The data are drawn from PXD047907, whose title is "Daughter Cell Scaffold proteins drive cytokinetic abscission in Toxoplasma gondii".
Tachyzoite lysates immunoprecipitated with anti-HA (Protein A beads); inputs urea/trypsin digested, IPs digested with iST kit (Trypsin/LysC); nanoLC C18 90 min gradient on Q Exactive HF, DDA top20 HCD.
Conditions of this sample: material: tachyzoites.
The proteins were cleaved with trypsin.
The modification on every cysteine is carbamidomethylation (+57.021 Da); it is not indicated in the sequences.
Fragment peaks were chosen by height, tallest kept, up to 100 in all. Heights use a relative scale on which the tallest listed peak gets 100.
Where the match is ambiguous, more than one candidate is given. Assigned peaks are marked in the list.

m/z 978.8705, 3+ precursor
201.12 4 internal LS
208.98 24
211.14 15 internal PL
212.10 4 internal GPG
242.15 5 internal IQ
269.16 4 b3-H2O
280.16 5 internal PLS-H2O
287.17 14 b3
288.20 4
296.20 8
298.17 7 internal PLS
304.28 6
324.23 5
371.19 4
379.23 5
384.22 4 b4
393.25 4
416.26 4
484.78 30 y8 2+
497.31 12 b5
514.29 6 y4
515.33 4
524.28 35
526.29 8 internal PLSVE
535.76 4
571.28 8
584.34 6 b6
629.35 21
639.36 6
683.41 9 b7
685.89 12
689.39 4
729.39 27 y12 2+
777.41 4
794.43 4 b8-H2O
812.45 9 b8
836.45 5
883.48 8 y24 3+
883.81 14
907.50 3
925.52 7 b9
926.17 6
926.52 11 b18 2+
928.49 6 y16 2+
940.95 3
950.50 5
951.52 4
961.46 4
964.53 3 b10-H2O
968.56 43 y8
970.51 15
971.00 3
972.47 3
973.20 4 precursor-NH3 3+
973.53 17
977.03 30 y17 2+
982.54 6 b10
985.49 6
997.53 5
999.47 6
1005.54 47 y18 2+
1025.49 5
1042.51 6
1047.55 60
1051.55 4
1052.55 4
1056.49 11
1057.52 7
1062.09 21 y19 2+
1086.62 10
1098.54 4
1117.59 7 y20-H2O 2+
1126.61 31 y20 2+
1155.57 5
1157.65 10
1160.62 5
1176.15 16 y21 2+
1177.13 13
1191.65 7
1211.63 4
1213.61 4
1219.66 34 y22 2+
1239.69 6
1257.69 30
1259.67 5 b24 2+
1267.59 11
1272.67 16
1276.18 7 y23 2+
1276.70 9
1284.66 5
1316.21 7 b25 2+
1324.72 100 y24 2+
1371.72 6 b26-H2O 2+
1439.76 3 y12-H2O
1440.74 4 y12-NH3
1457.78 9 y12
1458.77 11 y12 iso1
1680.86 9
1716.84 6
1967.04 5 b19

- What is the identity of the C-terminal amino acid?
  Arginine, written R.

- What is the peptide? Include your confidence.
  TGKPLSVELGPGLLDNIFDGIQRPLER
ID confidence: 99%